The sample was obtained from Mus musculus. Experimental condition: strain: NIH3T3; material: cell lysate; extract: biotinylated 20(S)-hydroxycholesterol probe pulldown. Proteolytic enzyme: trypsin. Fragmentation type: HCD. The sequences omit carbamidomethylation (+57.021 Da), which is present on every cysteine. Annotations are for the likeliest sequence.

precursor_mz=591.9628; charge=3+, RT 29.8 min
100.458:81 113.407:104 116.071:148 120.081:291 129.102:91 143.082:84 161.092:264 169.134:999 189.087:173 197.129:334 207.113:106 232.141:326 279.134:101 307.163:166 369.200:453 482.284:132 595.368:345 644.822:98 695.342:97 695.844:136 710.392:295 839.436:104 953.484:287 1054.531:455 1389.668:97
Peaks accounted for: 232.141 (y(2)+ +GR), 369.200 (y(3)+ +H), 482.284 (y(4)+ +L), 595.368 (y(5)+ +L), 710.392 (y(6)+ +D), 839.436 (y(7)+ +E), 953.484 (y(8)+ +N), 1054.531 (y(9)+ +T), 644.822 (y(11)++ +SF), 1389.668 (y(12)+ +T), 695.342 (y(12)++), 189.087 (b(2)+ +ST), 161.092 (a(2)+), 169.134 (int PV-CO), 197.129 (int PV), 120.081 (imm(F)), 695.844 (y(12)++ 13C)
Top candidate: STPVTSFTNEDLLHGR
Conf.: high
PTMs: none
Calculated mass: 1772.8693 Da
Mass error: -1.6 ppm
Matched intensity: 85%
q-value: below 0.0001
From protein: Chondroitin sulfate proteoglycan 4 (Cspg4, Q8VHY0)
Residues: 959-974
Protein's organism: Mus musculus
Neutral mass: 1772.867 Da
Stretches of unproven order: S1-T2, P3-V4, S6-F7, G15-R16